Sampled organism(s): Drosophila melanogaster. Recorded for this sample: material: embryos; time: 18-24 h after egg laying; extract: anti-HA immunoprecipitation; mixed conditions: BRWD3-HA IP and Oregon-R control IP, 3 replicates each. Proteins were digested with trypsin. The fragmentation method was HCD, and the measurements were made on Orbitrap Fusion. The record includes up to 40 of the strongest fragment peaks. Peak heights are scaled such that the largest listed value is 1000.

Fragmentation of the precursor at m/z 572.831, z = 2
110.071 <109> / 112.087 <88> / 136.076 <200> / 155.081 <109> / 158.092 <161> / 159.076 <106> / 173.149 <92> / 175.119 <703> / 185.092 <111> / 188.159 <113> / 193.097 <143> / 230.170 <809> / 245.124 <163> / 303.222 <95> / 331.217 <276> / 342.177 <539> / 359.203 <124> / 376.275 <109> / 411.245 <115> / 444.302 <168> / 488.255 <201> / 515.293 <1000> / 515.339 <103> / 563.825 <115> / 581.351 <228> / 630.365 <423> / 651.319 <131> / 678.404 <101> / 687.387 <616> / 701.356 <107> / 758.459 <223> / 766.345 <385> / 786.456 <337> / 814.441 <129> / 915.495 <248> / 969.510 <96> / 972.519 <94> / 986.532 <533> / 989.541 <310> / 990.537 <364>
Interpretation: (+229.16)-TLADGVPSR (confident)
Calculated monoisotopic mass: 1143.6451 Da; Share of listed intensity explained: 62%; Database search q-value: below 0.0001; Measured neutral mass: 1143.647 Da
Fragment assignments:
* 175.119 = y1
* 359.203 = y3
* 515.293 = y5
* 701.356 = y7
* 814.441 = y8
* 331.217 = b1
* 444.302 = b2
* 515.339 = b3
* 630.365 = b4
* 687.387 = b5
* 786.456 = b6
* 158.092 = y1-NH3
* 245.124 = y2-NH3
* 342.177 = y3-NH3
* 303.222 = a1
* 758.459 = a6
* 563.825 = precursor-H2O++
* 185.092 = int(PS)
* 112.087 = Imm-R-NH3
* 230.170 = tag ion